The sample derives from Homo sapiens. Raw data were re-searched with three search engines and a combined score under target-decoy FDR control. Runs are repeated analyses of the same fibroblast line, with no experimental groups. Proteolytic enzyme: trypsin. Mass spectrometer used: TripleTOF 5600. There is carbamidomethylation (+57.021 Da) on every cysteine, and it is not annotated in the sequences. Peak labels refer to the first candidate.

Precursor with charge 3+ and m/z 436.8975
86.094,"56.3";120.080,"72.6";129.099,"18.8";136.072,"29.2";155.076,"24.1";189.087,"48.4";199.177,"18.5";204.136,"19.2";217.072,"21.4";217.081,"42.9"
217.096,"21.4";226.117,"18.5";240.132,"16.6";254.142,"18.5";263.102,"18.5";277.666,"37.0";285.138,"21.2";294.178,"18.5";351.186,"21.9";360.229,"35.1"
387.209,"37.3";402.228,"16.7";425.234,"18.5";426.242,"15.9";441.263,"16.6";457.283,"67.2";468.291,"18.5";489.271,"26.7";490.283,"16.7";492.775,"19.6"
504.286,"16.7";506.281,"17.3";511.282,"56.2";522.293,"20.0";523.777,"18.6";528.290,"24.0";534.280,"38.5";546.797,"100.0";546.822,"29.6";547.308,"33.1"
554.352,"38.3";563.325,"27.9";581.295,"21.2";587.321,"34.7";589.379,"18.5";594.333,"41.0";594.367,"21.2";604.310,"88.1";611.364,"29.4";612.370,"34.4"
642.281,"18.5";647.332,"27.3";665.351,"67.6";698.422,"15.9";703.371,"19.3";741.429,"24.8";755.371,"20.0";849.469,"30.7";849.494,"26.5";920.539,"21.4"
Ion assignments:
  294.178 y(2) +FK
  528.290 y(4) +SF
  665.351 y(5) +H
  849.469 y(7) +AI
  425.234 y(7)^2+
  511.282 y(9)^2+ +TA
  546.797 y(10)^2+ +A
  217.081 b(2) +SE
  647.332 y(5)-H2O
  189.087 a(2)
  86.094 imm(L/I)
  120.080 imm(F)
Top hit: SEATAAIHSFFK, 99%
Chemical formula: C60H89N15O18
Calculated mass: 1307.6510 Da
Mass error: +15.0 ppm
Bonds covered: 6 of 11
Source protein: Asparaginyl-tRNA synthetase (NARS2, Q96I59)
Position in protein: 160-171
Taxon: Homo sapiens